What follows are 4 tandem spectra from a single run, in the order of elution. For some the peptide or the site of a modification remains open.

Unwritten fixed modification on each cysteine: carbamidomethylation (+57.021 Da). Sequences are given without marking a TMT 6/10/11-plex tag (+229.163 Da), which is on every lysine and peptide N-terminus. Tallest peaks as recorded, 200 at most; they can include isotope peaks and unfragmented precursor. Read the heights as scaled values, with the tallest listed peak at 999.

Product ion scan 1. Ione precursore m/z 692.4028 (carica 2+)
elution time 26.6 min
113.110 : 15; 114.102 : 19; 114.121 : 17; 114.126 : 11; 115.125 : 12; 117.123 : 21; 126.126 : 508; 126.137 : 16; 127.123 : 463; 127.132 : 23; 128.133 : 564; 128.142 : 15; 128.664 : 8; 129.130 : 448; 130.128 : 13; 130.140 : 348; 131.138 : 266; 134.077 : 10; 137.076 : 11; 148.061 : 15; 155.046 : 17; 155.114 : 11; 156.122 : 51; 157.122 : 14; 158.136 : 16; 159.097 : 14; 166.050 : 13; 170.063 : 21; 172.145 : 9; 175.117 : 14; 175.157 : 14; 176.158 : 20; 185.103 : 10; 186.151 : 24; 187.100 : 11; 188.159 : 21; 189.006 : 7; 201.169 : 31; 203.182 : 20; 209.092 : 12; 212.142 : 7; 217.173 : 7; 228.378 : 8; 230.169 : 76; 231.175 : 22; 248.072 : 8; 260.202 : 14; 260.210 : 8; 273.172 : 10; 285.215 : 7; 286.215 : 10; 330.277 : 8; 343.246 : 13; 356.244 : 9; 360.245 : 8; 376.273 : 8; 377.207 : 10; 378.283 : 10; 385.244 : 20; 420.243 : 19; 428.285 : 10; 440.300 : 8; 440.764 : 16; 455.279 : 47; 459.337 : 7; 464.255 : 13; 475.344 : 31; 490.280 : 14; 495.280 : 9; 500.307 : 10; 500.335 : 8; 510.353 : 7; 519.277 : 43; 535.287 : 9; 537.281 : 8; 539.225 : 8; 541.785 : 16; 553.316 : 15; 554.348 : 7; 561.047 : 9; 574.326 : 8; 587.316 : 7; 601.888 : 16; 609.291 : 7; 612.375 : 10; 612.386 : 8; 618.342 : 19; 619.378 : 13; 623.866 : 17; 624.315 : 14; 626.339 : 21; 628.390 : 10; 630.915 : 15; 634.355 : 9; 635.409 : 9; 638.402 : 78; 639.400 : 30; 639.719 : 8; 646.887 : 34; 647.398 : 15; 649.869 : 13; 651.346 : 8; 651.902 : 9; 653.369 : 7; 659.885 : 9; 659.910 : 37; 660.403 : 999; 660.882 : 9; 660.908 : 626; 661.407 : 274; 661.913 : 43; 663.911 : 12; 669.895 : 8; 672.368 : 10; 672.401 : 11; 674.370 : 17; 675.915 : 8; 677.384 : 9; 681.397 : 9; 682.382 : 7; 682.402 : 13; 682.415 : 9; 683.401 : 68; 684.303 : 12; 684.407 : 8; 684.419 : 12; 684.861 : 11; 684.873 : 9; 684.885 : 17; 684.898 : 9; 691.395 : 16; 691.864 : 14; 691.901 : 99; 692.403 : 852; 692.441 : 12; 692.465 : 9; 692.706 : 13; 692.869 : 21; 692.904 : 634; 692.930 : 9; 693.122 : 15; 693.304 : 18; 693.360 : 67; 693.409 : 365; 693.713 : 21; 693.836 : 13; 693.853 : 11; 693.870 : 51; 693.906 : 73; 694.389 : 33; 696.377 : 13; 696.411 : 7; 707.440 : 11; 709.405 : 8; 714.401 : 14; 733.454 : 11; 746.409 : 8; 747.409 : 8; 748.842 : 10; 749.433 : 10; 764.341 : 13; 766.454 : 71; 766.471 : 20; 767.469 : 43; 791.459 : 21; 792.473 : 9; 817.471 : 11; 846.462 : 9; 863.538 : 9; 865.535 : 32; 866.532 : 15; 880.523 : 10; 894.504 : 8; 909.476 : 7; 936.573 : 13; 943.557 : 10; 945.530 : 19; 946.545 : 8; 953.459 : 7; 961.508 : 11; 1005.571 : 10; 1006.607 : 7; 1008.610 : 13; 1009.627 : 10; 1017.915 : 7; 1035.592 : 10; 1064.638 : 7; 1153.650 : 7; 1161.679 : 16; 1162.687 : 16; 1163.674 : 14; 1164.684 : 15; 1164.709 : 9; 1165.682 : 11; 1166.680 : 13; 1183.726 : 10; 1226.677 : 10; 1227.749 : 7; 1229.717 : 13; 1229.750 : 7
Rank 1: M(ox)AAVQYVK (65%); else another sequence or form (35%)
Annotated peaks: tag reporter = 126.126; tag reporter = 126.137; tag reporter = 127.123; tag reporter = 127.132; tag reporter = 128.133; tag reporter = 128.142; tag reporter = 129.130; tag reporter = 130.128; tag reporter = 130.140; tag reporter = 131.138; cleaved tag = 230.169; cleaved tag 13C = 231.175; y1+ = 376.273; b1+ = 377.207; a2+ = 420.243; b3-CH4SO+ = 455.279; y2+ = 475.344; b3+ = 519.277; b4-CH4SO+ = 554.348; b4+ = 618.342; y3+ = 638.402; y3+ 13C = 639.400; p-H2O++ = 683.401; p++ = 692.403; b5+ = 746.409; y4-NH3+ = 749.433; y4+ = 766.471; y5+ = 865.535; y5+ 13C = 866.532; b6+ = 909.476; y6+ = 936.573

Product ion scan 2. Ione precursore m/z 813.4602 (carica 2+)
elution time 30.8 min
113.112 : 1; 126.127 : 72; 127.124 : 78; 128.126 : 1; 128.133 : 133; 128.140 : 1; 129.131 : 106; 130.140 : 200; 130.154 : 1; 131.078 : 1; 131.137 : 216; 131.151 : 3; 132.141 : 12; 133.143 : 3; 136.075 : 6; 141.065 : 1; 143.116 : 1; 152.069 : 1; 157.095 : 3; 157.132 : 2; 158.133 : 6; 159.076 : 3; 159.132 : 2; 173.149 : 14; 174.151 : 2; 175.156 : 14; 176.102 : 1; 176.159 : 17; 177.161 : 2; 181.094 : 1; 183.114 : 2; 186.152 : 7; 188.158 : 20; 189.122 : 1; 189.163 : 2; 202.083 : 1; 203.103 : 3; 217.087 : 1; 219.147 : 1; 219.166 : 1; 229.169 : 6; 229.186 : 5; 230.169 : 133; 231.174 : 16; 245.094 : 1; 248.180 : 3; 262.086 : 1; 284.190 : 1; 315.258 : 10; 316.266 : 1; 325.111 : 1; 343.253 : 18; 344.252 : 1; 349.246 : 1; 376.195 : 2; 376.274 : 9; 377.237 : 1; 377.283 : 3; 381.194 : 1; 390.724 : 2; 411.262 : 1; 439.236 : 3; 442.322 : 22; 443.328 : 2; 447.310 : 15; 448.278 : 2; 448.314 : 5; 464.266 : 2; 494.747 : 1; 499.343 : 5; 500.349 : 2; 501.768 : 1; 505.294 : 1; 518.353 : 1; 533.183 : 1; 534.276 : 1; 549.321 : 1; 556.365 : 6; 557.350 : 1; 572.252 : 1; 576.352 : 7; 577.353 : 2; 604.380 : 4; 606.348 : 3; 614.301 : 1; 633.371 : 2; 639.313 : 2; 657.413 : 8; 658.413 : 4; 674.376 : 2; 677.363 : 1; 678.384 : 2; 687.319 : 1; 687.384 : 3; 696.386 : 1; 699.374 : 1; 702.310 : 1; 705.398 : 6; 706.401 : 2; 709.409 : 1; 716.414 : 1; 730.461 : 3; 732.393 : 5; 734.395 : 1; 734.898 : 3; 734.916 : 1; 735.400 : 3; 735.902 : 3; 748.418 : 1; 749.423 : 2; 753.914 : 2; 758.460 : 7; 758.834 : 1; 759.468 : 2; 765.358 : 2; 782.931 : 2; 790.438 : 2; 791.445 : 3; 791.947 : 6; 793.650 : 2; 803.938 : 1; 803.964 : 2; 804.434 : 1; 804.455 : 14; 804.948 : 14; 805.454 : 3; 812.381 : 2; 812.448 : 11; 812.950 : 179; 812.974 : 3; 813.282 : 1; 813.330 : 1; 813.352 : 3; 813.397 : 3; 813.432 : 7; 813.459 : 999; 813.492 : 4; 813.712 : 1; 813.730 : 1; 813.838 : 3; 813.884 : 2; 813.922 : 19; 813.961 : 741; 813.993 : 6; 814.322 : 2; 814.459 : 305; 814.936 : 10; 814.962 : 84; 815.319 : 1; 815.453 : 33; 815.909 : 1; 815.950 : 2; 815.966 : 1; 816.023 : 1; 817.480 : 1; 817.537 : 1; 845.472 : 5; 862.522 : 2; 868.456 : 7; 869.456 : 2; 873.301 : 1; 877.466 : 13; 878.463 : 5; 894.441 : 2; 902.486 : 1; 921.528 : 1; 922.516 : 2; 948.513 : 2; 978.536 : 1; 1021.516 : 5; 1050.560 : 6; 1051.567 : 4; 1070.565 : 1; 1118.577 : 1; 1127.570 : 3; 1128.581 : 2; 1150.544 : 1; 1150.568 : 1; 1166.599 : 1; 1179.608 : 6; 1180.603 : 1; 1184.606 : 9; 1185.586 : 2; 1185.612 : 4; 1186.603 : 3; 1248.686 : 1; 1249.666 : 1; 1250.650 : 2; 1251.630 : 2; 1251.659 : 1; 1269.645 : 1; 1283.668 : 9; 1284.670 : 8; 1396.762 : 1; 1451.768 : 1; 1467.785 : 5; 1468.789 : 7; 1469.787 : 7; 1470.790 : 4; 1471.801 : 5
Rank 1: FATGAASADEVK isolated at M+1 (75%); else another sequence or form (25%)
Annotated peaks: tag reporter = 126.127; tag reporter = 127.124; tag reporter = 128.126; tag reporter = 128.133; tag reporter = 128.140; tag reporter = 129.131; tag reporter = 130.140; tag reporter = 131.137; tag reporter = 131.151; tag reporter 13C = 132.141; tag reporter 13C2 = 133.143; cleaved tag = 230.169; cleaved tag 13C = 231.174; a1+ = 349.246; y1+ = 376.274; b1+ = 377.237; y6++ = 439.236; b2+ = 448.278; y8-NH3++ = 501.768; b3+ = 549.321; y3+ = 604.380; b4+ = 606.348; b6+ = 748.418; b6+ 13C = 749.423; y5+ = 790.438; y5+ 13C = 791.445; p-H2O++ = 803.938; p-NH3++ = 804.434; p++ = 812.950; y6+ = 877.466; y6+ 13C = 878.463; y7+ = 948.513; b9+ = 1021.516; b10+ = 1150.568; y11+ = 1248.686

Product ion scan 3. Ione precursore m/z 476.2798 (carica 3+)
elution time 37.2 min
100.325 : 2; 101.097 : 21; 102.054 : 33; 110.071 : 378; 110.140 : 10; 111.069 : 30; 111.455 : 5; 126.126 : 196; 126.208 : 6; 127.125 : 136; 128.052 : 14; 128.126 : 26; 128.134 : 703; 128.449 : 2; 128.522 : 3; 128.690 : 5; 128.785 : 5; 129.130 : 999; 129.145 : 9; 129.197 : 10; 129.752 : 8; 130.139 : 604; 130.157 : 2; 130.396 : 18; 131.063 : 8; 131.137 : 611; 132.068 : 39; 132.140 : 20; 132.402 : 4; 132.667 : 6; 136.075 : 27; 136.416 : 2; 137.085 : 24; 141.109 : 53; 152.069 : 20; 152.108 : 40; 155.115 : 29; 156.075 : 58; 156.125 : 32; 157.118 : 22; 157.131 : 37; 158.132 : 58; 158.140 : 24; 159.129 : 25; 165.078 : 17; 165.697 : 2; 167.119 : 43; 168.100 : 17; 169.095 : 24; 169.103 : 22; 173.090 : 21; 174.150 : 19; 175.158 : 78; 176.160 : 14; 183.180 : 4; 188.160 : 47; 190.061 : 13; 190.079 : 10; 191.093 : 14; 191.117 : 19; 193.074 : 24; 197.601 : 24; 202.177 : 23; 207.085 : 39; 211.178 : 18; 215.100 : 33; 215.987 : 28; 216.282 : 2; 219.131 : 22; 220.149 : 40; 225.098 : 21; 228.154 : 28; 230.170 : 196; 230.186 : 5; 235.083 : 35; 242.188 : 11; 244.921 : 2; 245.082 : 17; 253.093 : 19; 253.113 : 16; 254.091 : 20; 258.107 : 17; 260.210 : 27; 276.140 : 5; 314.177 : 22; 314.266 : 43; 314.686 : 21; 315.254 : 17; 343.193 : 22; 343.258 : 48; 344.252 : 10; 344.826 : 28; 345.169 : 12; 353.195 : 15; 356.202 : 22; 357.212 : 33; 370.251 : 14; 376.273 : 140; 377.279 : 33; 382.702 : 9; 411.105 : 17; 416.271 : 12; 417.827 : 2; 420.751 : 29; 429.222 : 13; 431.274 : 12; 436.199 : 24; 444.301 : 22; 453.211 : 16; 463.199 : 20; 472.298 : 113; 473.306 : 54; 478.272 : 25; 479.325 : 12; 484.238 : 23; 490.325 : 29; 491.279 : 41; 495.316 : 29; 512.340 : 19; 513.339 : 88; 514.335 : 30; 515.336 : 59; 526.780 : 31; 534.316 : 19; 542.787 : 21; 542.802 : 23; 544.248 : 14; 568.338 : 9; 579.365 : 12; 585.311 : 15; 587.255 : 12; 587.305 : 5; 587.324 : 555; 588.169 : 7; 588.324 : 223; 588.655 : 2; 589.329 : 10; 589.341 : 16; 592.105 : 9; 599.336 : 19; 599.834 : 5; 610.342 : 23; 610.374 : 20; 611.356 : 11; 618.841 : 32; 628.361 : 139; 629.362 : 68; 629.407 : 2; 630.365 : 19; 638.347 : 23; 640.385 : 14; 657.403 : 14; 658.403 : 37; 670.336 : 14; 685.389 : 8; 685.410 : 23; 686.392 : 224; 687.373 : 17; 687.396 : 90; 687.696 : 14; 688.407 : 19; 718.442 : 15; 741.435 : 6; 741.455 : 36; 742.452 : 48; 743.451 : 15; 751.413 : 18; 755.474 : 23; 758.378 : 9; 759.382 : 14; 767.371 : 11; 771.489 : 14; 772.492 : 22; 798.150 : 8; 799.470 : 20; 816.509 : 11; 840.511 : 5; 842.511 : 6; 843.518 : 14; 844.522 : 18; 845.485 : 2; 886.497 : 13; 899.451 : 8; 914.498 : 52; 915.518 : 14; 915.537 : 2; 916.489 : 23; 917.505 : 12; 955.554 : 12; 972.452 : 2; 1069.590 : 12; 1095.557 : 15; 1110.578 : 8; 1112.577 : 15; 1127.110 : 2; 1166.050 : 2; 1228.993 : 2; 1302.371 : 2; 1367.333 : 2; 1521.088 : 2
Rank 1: LEDVLDHK (99%)
Chemical formula: C58[13C]8H109N13[15N]2O19
Error: -4.0 ppm
Annotated peaks: immonium E = 102.054; immonium H = 110.071; tag reporter = 126.126; tag reporter = 127.125; tag reporter = 128.126; tag reporter = 128.134; tag reporter = 129.130; tag reporter = 129.145; tag reporter = 130.139; tag reporter = 131.137; tag reporter 13C = 132.140; DH-CO internal = 225.098; cleaved tag = 230.170; DH internal = 253.093; y3++ = 314.686; a1+ = 315.254; b1+ = 343.258; y1+ = 376.273; y1+ 13C = 377.279; a2+ = 444.301; b2+ = 472.298; b2+ 13C = 473.306; y6++ = 478.272; y2+ = 513.339; y7++ = 542.802; b3+ = 587.324; b3+ 13C = 588.324; b3+ 13C2 = 589.329; y3-H2O+ = 610.342; y3+ = 628.361; y3+ 13C = 629.362; y3+ 13C2 = 630.365; b4+ = 686.392; b4+ 13C = 687.396; y4+ = 741.455; b5+ = 799.470; y5+ = 840.511; b6+ = 914.498; y6+ = 955.554

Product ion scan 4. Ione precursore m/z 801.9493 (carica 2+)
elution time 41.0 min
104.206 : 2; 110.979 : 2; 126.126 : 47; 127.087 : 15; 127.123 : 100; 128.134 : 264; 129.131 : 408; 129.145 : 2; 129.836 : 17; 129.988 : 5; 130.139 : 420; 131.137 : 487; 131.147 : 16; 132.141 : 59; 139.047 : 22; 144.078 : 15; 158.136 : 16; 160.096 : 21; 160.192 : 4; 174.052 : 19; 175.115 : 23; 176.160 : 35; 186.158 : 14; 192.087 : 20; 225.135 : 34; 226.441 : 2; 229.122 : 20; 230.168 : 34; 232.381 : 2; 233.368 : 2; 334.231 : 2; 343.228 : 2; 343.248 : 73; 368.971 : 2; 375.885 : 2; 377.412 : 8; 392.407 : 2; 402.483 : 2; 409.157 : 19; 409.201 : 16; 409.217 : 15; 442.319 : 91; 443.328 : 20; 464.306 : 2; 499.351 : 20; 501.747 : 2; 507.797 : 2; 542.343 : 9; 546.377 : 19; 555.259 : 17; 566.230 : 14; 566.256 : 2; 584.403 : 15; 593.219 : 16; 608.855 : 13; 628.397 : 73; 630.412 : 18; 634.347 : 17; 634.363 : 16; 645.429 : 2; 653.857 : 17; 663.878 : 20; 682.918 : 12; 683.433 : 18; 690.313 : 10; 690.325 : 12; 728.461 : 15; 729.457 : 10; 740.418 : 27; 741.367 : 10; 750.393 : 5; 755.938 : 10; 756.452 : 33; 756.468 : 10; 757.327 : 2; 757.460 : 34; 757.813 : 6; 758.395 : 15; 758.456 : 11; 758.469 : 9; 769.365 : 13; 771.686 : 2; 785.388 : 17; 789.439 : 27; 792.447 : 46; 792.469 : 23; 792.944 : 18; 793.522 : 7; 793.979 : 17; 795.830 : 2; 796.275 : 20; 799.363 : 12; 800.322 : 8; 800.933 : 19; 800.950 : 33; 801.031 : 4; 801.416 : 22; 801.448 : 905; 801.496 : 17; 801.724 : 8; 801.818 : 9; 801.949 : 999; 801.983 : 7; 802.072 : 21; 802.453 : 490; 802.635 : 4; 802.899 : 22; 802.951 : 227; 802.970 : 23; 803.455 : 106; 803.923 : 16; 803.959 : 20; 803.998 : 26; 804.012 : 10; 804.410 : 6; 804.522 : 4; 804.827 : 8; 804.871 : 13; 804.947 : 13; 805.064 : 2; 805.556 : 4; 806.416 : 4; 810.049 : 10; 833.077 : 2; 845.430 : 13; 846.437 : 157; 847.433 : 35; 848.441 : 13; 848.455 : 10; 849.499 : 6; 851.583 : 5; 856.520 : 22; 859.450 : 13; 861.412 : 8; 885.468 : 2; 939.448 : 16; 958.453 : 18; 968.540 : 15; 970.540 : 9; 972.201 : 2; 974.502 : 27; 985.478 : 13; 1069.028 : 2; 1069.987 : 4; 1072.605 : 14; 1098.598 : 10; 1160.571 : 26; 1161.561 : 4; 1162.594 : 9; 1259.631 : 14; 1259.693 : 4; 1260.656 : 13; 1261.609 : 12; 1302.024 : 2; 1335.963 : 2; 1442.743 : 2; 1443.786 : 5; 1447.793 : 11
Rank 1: LVWQPDEEK isolated at M+1 (95%)
Chemical formula: C68[13C]8H118N14[15N]2O21
Annotated peaks: tag reporter = 126.126; tag reporter = 127.123; tag reporter = 128.134; tag reporter = 129.131; tag reporter = 129.145; tag reporter = 130.139; tag reporter = 131.137; tag reporter = 131.147; tag reporter 13C = 132.141; cleaved tag = 230.168; b1+ = 343.248; b2+ = 442.319; b3+ = 628.397; y3+ = 634.363; a4+ = 728.461; b4+ = 756.468; p-H2O++ = 792.447; p-H2O++ 13C = 792.944; p++ = 801.448; y5+ = 846.437; y5+ 13C = 847.433; y5+ 13C2 = 848.441; b6+ = 968.540; y6+ = 974.502; y7+ = 1160.571; y8+ = 1259.631

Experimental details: EVs isolated from culture medium; proteins extracted with an exosome protein kit, reduced with DTT, alkylated with iodoacetamide, trypsin digested, C18 desalted, TMT labelled, HPLC fractionated, LC-MS/MS, MaxQuant. The sample: organism: Haematococcus pluvialis; material: extracellular vesicles from culture medium; treatment: high light (350 µmol/m2/s) and sodium acetate (45 mM) stress; extract: exosome protein extraction kit, tryptic peptides; method: TMT labelling, HPLC fractionation, LC-MS/MS. Digestion protease: trypsin.